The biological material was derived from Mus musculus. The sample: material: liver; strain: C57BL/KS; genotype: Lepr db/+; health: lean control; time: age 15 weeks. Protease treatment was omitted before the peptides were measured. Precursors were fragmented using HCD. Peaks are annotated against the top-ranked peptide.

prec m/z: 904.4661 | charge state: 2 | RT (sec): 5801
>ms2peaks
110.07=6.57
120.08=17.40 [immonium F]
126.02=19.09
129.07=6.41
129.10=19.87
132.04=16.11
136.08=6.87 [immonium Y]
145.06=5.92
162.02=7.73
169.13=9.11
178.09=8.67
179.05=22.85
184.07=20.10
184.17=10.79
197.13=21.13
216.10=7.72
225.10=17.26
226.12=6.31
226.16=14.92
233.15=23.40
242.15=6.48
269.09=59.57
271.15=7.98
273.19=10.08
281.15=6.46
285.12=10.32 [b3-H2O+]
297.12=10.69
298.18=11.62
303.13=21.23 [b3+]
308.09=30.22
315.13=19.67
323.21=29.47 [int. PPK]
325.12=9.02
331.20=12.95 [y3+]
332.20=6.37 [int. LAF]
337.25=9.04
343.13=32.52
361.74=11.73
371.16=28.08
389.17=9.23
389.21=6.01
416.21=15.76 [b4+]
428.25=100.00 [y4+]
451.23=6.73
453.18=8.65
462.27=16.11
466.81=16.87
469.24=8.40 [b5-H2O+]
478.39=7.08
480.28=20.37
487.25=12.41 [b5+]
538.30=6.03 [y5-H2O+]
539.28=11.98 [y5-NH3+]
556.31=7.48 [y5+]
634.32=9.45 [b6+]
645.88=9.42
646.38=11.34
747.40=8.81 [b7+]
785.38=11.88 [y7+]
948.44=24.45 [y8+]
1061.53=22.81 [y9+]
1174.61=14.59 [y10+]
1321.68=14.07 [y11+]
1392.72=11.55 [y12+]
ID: SSQLAFLLYNDQPPKS 0.99
Modified residues: none | Precursor mass error: +1.3 ppm | Explained intensity: 39% | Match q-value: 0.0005 | Taxon: Mus musculus